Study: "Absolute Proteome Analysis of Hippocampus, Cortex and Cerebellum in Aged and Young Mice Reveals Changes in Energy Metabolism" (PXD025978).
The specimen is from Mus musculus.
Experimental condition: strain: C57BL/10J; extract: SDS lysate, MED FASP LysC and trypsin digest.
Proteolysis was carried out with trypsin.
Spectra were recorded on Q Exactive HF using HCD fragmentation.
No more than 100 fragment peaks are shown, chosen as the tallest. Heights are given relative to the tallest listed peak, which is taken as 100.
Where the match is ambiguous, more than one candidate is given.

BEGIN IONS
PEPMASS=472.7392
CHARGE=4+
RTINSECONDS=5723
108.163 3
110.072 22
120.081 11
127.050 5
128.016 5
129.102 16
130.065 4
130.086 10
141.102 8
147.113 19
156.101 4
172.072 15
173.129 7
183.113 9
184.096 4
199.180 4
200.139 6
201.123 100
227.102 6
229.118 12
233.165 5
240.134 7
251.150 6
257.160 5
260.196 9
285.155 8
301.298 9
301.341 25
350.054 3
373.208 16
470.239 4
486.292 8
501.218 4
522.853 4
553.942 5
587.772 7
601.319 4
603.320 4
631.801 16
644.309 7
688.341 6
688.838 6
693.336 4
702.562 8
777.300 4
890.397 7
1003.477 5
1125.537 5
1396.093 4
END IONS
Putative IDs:
* DLGNIIHNLCGHDLPEK [99%]
Molecular formula: C81H130N24O26S
Monoisotopic mass: 1886.9309 Da
Explained intensity: 59%
Cleavages seen: 8 of 16
Neutral mass: 1886.928 Da
Order taken from the database: D1-L2, G3-I5, N8-H12, P15-E16
Peak annotations: 147.113: y1, 373.208: y3, 486.292: y4, 601.319: y5, 1125.537: y10, 631.801: y11²⁺, 688.341: y12²⁺, 553.942: y15³⁺, 229.118: b2, 129.102: y1-H2O, 130.086: y1-NH3, 201.123: a2, 172.072: int GN, 227.102: int PE, 251.150: int IH, 285.155: int LGN, 110.072: immonium H, 688.838: y12²⁺ M+1